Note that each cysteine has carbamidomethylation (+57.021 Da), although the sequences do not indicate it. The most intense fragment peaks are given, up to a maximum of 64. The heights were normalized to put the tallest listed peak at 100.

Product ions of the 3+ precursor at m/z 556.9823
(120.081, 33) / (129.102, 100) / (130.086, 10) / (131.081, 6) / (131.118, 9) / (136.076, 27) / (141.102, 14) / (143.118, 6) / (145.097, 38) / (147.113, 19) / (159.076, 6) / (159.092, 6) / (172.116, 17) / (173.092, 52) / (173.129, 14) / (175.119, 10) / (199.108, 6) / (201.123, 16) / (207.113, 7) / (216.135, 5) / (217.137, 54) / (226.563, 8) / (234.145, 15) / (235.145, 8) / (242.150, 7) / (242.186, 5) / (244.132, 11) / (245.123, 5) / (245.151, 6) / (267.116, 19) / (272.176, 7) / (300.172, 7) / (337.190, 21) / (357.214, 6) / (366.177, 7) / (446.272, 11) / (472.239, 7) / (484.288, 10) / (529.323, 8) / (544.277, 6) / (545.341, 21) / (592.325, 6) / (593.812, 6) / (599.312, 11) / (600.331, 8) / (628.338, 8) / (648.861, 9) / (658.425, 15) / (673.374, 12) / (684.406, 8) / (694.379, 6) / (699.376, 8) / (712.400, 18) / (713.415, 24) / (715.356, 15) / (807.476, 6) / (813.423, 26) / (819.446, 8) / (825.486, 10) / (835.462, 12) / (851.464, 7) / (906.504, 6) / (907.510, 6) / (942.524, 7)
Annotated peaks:
147.113 y1
234.145 y2
484.288 y4
599.312 y5
712.400 y6
825.486 y7
592.325 y10²⁺
648.861 y11²⁺
129.102 y1-H2O
130.086 y1-NH3
216.135 y2-H2O
807.476 y7-H2O
235.145 b4-NH3²⁺
217.137 a2
357.214 internal KID
366.177 internal IDH
472.239 internal KIDD
Leading candidate: MIKIDDKLIDHLSK
How sure: 99%
Elemental formula: C74H129N19O22S
Mass error: -1.8 ppm
Bond coverage: 8 of 13
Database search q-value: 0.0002
From protein: Aspartyl/glutamyl-tRNA(Asn/Gln) amidotransferase subunit C (gatC, H9U9M9)
Location: 1-14
Species: Fervidobacterium pennivorans

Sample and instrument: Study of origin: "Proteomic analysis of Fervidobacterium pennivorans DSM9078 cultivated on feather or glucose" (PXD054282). The specimen is from Fervidobacterium pennivorans DSM 9078. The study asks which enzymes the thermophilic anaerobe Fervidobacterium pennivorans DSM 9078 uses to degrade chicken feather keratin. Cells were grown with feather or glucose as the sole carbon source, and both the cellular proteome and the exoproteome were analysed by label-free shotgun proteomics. Cleavage enzyme: trypsin. These spectra were measured on Orbitrap Exploris 480.